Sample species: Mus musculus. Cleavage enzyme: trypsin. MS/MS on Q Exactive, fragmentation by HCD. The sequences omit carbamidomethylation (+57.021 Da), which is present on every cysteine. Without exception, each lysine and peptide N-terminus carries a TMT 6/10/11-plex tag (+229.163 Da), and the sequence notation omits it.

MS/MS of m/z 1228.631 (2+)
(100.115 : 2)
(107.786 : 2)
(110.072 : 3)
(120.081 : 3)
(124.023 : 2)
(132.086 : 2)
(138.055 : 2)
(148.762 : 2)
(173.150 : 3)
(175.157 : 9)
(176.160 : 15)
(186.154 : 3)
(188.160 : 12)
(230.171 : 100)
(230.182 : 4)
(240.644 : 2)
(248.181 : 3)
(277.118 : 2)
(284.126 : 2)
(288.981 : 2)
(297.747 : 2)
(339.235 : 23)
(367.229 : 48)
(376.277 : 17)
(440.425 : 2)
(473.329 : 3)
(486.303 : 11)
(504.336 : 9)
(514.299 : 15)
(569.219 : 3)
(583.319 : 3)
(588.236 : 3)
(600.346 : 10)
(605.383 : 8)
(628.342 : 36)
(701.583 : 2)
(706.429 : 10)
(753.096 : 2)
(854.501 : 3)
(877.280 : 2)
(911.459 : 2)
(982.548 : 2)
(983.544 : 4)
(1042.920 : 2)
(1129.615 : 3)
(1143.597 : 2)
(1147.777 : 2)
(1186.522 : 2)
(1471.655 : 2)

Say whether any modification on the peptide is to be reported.
No modification to report.

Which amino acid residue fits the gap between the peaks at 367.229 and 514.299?
The gap equals 147.070 and corresponds to phenylalanine (F), which has a residue mass of 147.068.

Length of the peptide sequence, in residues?
The peptide is 17 residues long.

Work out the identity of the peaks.
376.277  y1
504.336  y2
605.383  y3
706.429  y4
982.548  y6
1129.615  y7
367.229  b1
514.299  b2
628.342  b3
911.459  b6
339.235  a1
486.303  a2
600.346  a3
277.118  int. FE
284.126  int. PGE
110.072  H immonium
120.081  F immonium
230.171  whole tag

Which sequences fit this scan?
  HFNPGESSEIFEFTTQK - confident, 99%